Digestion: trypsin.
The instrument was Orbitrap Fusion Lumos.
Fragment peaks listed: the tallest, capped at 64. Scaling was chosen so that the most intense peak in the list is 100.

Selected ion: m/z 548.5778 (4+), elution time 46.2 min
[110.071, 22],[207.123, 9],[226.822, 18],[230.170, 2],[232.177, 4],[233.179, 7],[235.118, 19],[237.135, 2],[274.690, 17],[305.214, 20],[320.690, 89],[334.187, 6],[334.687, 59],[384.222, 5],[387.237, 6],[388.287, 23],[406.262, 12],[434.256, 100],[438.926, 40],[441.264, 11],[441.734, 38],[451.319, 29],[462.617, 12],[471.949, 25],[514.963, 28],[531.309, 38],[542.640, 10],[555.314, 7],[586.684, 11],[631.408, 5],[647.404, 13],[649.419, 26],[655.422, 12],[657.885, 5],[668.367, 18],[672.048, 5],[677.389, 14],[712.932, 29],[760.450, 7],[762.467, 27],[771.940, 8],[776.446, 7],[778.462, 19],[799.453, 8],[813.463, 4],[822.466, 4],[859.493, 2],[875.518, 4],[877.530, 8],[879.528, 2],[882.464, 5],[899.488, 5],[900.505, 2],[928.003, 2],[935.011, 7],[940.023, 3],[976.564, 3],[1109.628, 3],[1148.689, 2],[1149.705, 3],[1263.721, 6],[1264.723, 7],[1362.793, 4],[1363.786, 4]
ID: [TMTpro]-EPHVDK[TMTpro]VETPK[TMTpro] [secure, 99%]
Modifications: a TMTpro tag on the N-terminus, a TMTpro tag on K6 and a TMTpro tag on K11; Monoisotopic mass: 2190.2830 Da; Precursor error: -0.4 ppm; Backbone bonds with an ion: 10 of 10; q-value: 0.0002; Order not shown by the fragments: none
Peak annotations: 434.256 b1, 334.687 b3²⁺, 438.926 b6³⁺, 531.309 b2, 441.734 b5²⁺, 712.932 y7²⁺, 451.319 y1, 514.963 b8³⁺, 762.467 y8²⁺, 649.419 y3, 471.949 b7³⁺, 110.071 imm. H, 305.214 tag ion, 778.462 y4, 235.118 int PH, 668.367 b3, 274.690 y2²⁺, 647.404 int VDK[TMTpro], 406.262 a1, 655.422 y6²⁺, 586.684 y10³⁺, 207.123 int PH-CO, 877.530 y5, 771.940 b8²⁺, 760.450 y4-H2O, 776.446 int DK[TMTpro]VE, 334.187 int PHV, 657.885 b6²⁺, 882.464 b5, 631.408 y3-H2O, 384.222 b4²⁺, 822.466 b9²⁺, 813.463 b9-H2O²⁺, 879.528 y10²⁺, 237.135 int HV